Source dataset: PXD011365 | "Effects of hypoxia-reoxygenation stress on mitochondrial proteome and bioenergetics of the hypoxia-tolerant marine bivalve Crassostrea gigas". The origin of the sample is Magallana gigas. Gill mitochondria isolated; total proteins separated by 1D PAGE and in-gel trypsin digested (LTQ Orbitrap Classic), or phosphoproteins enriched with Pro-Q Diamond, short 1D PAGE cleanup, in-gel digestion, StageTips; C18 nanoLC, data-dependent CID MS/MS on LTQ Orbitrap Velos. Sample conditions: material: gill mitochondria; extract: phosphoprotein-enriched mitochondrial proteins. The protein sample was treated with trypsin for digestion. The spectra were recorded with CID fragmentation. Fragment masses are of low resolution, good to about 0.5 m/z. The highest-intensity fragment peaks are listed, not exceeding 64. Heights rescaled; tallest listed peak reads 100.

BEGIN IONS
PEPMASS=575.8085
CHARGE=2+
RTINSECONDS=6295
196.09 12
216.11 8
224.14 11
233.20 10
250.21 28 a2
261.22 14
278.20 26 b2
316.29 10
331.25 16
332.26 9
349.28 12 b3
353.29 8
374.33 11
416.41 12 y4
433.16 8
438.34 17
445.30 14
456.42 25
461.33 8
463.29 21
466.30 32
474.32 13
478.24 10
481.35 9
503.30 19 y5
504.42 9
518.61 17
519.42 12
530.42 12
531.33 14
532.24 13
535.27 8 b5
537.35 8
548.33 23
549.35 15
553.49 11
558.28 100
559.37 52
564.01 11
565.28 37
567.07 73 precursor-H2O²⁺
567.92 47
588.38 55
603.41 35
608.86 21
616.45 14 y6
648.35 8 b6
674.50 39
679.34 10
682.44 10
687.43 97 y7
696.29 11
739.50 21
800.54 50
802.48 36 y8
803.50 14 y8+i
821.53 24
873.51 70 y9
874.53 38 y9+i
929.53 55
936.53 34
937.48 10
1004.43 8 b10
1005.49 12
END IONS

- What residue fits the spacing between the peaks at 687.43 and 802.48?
  Taking the difference yields 115.05, in agreement with aspartate (D), residue mass 115.03.

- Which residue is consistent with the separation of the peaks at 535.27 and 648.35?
  The gap comes to 113.08. The residue that fits is leucine or isoleucine (L/I), residue mass 113.08.

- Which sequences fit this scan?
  {"NYADALSGLVK": "99%"}

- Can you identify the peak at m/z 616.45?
  For m/z 616.45, the assignment is y6: the last 6 residues (LSGLVK), charge 1+.